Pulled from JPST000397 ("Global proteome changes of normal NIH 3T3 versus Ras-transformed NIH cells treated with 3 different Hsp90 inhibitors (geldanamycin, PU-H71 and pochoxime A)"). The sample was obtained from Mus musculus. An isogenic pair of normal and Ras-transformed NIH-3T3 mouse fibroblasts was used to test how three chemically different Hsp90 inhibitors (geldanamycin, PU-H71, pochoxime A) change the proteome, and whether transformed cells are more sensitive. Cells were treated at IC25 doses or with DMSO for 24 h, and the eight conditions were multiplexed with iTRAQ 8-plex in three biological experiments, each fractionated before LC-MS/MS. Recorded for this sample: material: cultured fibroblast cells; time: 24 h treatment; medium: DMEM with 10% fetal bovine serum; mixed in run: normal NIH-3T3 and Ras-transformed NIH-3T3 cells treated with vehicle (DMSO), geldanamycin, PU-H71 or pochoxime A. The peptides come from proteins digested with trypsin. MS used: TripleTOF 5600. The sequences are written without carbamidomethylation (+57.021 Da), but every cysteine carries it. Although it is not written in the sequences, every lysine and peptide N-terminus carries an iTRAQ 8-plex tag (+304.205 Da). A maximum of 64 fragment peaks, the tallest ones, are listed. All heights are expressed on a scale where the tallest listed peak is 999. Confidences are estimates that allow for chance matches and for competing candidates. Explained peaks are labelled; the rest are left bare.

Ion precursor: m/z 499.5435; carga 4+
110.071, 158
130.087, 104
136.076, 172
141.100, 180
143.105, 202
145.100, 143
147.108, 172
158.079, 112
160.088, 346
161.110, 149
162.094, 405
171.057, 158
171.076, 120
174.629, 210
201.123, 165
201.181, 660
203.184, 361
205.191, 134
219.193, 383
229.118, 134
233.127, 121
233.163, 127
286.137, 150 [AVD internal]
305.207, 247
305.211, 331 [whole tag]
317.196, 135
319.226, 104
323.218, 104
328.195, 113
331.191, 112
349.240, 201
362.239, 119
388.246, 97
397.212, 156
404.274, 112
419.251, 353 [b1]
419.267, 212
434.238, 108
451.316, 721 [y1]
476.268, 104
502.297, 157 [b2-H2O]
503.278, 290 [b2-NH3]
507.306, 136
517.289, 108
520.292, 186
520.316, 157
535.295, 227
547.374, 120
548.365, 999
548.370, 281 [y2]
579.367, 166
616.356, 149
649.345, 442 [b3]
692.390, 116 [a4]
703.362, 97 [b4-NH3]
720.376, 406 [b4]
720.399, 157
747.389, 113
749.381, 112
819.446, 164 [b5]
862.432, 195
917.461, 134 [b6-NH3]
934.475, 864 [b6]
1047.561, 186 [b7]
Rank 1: NTEAVDLVTSLPK (confidence 0.99)
PTMs: only the fixed ones
Formula: C74[13C]14H151N21[15N]2O28
Monoisotopic mass: 1994.1509 Da
Error: -3.0 ppm
Share of listed intensity explained: 33%
Cleavages seen: 8 of 12
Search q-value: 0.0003